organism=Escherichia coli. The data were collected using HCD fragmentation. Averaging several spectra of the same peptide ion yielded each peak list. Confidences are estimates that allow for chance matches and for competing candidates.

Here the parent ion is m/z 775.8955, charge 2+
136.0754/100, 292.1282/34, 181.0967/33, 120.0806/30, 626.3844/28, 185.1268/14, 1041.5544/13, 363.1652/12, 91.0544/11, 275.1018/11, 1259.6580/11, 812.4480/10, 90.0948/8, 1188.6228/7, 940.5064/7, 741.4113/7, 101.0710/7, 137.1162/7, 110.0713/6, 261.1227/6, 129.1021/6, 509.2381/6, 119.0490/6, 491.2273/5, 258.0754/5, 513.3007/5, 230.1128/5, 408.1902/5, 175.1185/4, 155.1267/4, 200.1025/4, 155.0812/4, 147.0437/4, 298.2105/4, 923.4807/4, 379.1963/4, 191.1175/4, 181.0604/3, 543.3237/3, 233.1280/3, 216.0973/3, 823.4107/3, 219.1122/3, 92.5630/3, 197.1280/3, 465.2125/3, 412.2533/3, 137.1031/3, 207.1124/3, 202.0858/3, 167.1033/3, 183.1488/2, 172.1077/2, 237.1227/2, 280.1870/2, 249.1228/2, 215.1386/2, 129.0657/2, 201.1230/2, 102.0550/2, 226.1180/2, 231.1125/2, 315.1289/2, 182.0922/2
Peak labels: y1 = 185.1268; y2 = 298.2105; y3 = 412.2533; y4 = 513.3007; y5 = 626.3844; y6 = 741.4113; y7 = 812.4480; y8 = 940.5064; y9 = 1041.5544; y10 = 1188.6228; y11 = 1259.6580; b2 = 292.1282; b3 = 363.1652; y8-NH3 = 923.4807; b2-NH3 = 275.1018; internal-QA-CO = 172.1077; internal-AF-CO = 191.1175; internal-LT-H2O = 197.1280; internal-QA = 200.1025; internal-LT = 215.1386; internal-TN = 216.0973; internal-AF = 219.1122; internal-TQ = 230.1128; internal-FT-H2O = 231.1125; internal-FT = 249.1228; internal-QAD = 315.1289; Imm-Q = 101.0710; Imm-F = 120.0806; Imm-Y = 136.0754
Hits:
  YQAFTQADLTNLR[Label:13C(6)15N(4)]: confident, 99%
Modified residues: a heavy SILAC label on R13; Monoisotopic mass: 1549.7764 Da; Bond coverage: 11 of 12; Protein: ADP-L-glycero-D-manno-heptose-6-epimerase (hldD, P67910)